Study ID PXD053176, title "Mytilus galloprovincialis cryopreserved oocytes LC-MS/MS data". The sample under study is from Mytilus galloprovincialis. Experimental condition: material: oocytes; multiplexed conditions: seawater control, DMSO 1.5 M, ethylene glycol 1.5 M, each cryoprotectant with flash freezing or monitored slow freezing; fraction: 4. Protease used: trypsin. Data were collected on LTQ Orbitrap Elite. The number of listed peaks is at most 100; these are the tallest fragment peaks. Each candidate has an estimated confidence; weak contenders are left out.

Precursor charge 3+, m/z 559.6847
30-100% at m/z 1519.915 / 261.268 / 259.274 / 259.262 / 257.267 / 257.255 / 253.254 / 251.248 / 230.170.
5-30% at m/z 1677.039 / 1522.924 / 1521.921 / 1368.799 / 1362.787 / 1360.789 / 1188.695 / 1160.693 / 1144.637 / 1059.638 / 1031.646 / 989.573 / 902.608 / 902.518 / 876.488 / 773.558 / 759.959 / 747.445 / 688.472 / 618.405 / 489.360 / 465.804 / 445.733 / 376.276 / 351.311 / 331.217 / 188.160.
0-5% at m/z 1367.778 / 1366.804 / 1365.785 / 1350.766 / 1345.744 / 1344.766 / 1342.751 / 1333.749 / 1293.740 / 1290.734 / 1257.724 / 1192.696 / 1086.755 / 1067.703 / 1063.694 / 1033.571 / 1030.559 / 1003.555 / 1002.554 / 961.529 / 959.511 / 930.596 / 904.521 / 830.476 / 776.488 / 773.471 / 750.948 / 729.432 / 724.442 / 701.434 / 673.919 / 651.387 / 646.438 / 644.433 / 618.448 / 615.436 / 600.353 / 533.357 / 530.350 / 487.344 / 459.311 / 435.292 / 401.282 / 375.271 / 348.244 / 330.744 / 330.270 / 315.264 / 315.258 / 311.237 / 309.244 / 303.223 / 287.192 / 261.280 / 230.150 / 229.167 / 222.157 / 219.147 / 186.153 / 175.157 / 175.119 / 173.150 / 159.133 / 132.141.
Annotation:
| m/z | ion |
|---|---|
| 230.170 | cleaved tag |
| 303.223 | a1 |
| 331.217 | b1 |
| 376.276 | y1 |
| 401.282 | b3^2+ |
| 465.804 | b4^2+ |
| 489.360 | y2 |
| 618.405 | y3 |
| 651.387 | b7^2+ |
| 673.919 | y7^2+ |
| 688.472 | b2 |
| 729.432 | y4-18 |
| 747.445 | y4 |
| 773.558 | a3 |
| 876.488 | y5 |
| 902.608 | a4 |
| 930.596 | b4 |
| 989.573 | y6 |
| 1031.646 | a5 |
| 1059.638 | b5 |
| 1160.693 | a6 |
| 1188.695 | b6 |
| 1677.039 | precursor |
Candidate peptides:
- [TMT6plex]-TK[TMT6plex]IEEELK[TMT6plex]	0.90
Chemical formula: C67[13C]12H136N13[15N]3O22; Calculated monoisotopic mass: 1676.0329 Da; Matched intensity: 20%; Cleavages seen: 7 of 7; Protein's organism: Mytilus galloprovincialis; Neutral mass: 1676.032 Da; Order not shown by the fragments: none